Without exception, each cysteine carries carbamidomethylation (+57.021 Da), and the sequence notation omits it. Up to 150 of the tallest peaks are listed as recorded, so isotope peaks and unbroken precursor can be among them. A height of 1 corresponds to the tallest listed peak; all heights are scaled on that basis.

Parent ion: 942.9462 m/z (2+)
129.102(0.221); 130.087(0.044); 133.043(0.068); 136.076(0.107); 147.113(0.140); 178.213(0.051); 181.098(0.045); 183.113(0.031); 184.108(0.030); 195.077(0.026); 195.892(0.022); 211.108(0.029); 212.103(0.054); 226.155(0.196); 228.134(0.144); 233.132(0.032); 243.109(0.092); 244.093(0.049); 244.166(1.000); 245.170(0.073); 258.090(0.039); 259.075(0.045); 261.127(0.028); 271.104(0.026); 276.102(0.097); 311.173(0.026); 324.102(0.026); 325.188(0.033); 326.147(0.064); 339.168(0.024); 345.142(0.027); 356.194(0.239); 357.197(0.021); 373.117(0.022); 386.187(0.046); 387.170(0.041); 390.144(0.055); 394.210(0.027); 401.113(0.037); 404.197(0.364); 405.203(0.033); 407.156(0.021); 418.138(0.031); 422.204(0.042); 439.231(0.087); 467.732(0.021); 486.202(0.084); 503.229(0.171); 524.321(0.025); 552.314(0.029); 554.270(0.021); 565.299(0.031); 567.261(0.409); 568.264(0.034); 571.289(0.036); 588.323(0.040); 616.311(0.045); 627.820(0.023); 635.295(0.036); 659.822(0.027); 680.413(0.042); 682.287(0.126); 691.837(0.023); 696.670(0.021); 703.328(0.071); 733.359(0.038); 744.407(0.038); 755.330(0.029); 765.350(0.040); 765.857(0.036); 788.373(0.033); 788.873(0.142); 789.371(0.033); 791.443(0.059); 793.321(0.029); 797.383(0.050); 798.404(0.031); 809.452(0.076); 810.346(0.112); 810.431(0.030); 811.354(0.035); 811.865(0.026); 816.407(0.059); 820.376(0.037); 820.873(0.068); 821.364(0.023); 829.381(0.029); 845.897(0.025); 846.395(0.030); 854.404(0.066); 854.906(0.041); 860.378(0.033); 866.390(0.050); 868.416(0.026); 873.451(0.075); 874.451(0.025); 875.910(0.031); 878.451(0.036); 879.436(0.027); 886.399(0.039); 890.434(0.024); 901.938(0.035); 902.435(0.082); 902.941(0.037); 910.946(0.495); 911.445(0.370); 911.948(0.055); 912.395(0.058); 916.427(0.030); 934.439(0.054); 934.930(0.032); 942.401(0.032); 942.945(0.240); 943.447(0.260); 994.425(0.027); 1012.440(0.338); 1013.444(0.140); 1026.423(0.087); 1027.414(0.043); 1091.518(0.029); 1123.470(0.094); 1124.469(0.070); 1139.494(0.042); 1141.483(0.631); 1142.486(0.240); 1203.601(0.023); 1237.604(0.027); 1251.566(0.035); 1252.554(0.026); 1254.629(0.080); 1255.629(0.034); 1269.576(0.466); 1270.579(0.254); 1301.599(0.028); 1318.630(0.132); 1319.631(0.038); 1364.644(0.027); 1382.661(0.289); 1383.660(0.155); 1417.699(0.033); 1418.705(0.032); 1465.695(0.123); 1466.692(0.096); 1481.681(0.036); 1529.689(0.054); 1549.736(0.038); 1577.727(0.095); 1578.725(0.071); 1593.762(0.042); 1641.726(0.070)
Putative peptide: LNQM[Oxidation]LKETTQDYCPK
Confidence: 0.99
Modifications: oxidation on M4
Error: +1.1 ppm
Order taken from the database: none
Ions assigned: 244.166 y2, 1141.483 y9, 910.946 parent-64^2, 1269.576 y10, 567.261 y4, 911.445 parent-64^2 13C, 404.197 y3, 1012.440 y8, 1382.661 y11, 943.447 parent^2 13C, 1270.579 y10 13C, 942.945 parent^2, 1142.486 y9 13C, 356.194 b3, 129.102 y1-18, 226.155 y2-18, 503.229 b4, 1383.660 y11 13C, 228.134 b2, 1013.444 y8 13C, 147.113 y1, 1318.630 b11, 682.287 y5, 1465.695 y12-64, 810.346 y6, 136.076 immonium Y, 276.102 int QM[Oxidation], 1466.692 y12-64 13C, 1577.727 b13-64, 1123.470 y9-18, 243.109 int NQ, 439.231 b4-64, 486.202 b4-17, 1254.629 b11-64, 809.452 b7-64, 873.451 b7, 245.170 y2 13C, 1578.725 b13-64 13C, 1641.726 b13, 1124.469 y9-18 13C, 820.873 y13-17^2, 133.043 immonium C(cam), 854.404 y14-64^2, 390.144 int NQM[Oxidation], 911.948 parent-64^2 13C2, 934.439 parent-17^2, 1529.689 y12, 797.383 y13-64^2, 244.093 int QD, 386.187 y3-18, 616.311 b5, 130.087 y1-17, 680.413 b6-64, 1593.762 y13-64, 854.906 y14-64^2 13C, 387.170 y3-17, 765.350 y12^2, 588.323 a5, 258.090 int CP, 886.399 y14^2, 733.359 y12-64^2, 1319.631 b11 13C, 744.407 b6, 820.376 y13-18^2, 635.295 y10^2, 765.857 y12^2 13C, 1251.566 y10-18, 811.354 y6 13C, 568.264 y4 13C, 1255.629 b11-64 13C, 1417.699 b12-64, 405.203 y3 13C, 934.930 parent-17^2 13C, 1418.705 b12-64 13C, 233.132 int M[Oxidation]L-28, 552.314 b5-64, 211.108 b2-17, 793.321 y6-17, 829.381 y13^2, 261.127 int M[Oxidation]L, 1301.599 b11-17, 345.142 int TQD, 1364.644 y11-18, 994.425 y8-18, 659.822 b11^2, 1252.554 y10-18 13C, 324.102 int YC, 874.451 b7 13C, 339.168 b3-17, 1203.601 b10, 821.364 b13^2, 691.837 y11^2, 407.156 int QDY, 357.197 b3 13C

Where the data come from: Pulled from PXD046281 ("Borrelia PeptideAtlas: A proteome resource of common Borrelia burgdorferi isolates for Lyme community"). The origin of the sample is Borreliella burgdorferi. Recorded for this sample: run type: fraction series; strain: B31-5A4; extract: total proteome, high pH reversed-phase fractionation; fraction: fraction 1.